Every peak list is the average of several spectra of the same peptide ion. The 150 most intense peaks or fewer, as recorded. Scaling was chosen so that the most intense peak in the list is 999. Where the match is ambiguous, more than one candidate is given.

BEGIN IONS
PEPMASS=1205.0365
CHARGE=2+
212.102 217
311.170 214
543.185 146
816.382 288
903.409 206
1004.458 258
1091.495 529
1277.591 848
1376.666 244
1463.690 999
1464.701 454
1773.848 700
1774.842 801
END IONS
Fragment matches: internal PN 212.10 | internal PNV 311.17 | y9 816.38 | y10 903.41 | y11 1004.46 | y12 1091.50 | y14 1277.59 | y15 1376.67 | y16 1463.69 | y16 13C 1464.70 | y19 1773.85 | y19 13C 1774.84
Top candidate: MSGEC(cam)APNVSVSVSTSHTTISGGGS
Confidence: probable, 90%
Calculated monoisotopic mass: 2408.0584 Da
Matched intensity: 98%
Protein match: Keratin, type II cytoskeletal 1 (KRT1, P04264)
Location: 493-517
Taxon: Homo sapiens

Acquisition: The sample was sourced from Homo sapiens. Fragmented using HCD.